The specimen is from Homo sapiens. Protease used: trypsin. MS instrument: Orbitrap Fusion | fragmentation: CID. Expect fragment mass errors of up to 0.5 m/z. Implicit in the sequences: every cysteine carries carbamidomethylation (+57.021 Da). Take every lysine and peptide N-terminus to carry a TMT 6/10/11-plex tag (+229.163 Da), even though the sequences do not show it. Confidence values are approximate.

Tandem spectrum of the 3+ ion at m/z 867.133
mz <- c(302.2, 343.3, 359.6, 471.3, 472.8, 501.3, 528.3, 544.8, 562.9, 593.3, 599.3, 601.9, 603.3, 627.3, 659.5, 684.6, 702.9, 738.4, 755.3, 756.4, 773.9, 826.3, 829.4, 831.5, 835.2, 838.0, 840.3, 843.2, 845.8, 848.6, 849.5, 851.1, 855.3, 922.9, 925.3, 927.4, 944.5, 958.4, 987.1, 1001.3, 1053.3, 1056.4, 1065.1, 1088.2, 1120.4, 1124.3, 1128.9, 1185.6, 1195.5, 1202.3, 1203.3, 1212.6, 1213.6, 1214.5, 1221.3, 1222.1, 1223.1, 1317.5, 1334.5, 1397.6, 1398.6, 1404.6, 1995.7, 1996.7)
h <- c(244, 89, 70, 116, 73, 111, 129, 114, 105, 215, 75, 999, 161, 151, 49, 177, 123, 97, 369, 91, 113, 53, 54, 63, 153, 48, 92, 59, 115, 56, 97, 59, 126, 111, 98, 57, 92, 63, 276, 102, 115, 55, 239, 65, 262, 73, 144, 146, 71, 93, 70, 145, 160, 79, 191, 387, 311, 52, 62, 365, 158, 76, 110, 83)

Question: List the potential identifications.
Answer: LQGVGALGQAASDNSGPEDAKR
Posterior probability: 99%

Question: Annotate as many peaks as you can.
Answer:
ion	m/z
y3(2+)	302.2
b1	343.3
y4(2+)	359.6
b2	471.3
y6(2+)	472.8
y7(2+)	501.3
b3	528.3
y8(2+)	544.8
b10(2+)	562.9
a4	599.3
y9(2+)	601.9
y3	603.3
b4	627.3
y10(2+)	659.5
b5	684.6
y11(2+)	702.9
y12(2+) or b6-NH3	738.4
b6	755.3
y13(2+)	773.9
y14(2+)	838.0
y16(2+)	922.9
b8	925.3
y6-NH3	927.4
y6	944.5
y17(2+)	958.4
y18(2+)	987.1
y7	1001.3
b9	1053.3
y20(2+)	1065.1
b10	1124.3
y21(2+)	1128.9
y9-NH3	1185.6
b11	1195.5
y9	1202.3
y9 M+1	1203.3
b21(2+)	1213.6
y10	1317.5
b13	1397.6
b13 M+1	1398.6
y11	1404.6

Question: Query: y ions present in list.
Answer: y3, y4, y6, y7, y8, y9, y10, y11, y13, y14, y16, y17, y18, y20 and y21.

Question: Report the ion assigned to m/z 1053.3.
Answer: The ion b9 gives the peak at m/z 1053.3; it corresponds to the first 9 residues (LQGVGALGQ), charge 1+.